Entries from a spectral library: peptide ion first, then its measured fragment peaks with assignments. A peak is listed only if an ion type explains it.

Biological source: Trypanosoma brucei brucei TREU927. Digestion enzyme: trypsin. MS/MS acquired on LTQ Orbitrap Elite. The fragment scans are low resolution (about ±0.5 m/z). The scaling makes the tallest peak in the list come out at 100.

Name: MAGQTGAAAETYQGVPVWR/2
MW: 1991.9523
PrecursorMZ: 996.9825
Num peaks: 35
361.22 5 y2
557.32 100 y4
558.30 20 y4+i
656.48 4 y5
670.30 4 b8-H2O
713.41 17 y6
714.50 4 y6+i
741.39 3 b9-H2O
759.35 3 b9
841.48 10 y7
842.48 3 y7+i
870.52 5 b10-H2O
888.46 5 b10
971.51 3 b11-H2O
1004.61 5 y8
1105.71 13 y9
1106.60 7 y9+i
1152.68 4 b12
1234.68 17 y10
1235.70 7 y10+i
1262.62 3 b13-H2O
1280.55 5 b13
1305.70 20 y11
1306.82 8 y11+i
1376.82 13 y12
1377.70 5 y12+i
1418.59 20 b15-H2O
1419.72 14 b15-H2O+i
1436.66 47 b15
1437.64 23 b15+i
1504.81 4 y14
1505.81 4 a16
1605.88 3 y15
1606.87 3 y15+i
1632.86 3 b17
Conf.: 99%